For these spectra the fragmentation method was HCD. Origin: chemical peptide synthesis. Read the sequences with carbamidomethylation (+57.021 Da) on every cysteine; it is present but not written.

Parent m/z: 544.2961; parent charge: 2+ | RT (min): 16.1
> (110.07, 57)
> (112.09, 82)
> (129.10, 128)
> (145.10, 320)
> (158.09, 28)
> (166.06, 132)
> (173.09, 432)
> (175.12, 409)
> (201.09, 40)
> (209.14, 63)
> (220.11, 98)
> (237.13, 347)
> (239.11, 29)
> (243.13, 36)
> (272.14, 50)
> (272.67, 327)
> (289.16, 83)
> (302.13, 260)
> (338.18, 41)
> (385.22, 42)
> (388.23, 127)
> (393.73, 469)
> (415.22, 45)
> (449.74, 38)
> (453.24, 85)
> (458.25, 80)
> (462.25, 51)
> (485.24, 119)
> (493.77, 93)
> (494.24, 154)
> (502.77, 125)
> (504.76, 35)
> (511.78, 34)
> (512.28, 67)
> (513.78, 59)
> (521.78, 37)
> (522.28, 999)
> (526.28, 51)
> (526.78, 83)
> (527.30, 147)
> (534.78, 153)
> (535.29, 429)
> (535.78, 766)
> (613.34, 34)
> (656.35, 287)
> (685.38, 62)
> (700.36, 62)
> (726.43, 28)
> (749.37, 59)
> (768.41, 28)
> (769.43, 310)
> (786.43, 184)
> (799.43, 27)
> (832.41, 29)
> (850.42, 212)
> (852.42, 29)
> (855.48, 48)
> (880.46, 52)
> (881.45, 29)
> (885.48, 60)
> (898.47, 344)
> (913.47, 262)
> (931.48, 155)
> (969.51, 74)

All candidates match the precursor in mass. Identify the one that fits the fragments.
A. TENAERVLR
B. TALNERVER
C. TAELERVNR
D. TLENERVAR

Result: C, TAELERVNR.

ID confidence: 0.99
Assignments:
immonium R-NH3 112.09
a2 145.10
y1-NH3 158.09
b2 173.09
y1 175.12
internal AE 201.09
internal EL 243.13
y2-NH3 272.14
y4++ 272.67
y2 289.16
b3 302.13
y6-NH3++ 385.22
y3 388.23
y6++ 393.73
b4 415.22
y7-NH3++ 449.74
y7++ 458.25
y8++ 493.77
y4-NH3 527.30
prec-H2O++ 535.29
prec-NH3++ 535.78
y5-NH3 656.35
b6 700.36
y6-NH3 769.43
b7 799.43
a8 885.48
y7-NH3 898.47
b8 913.47
y8-NH3 969.51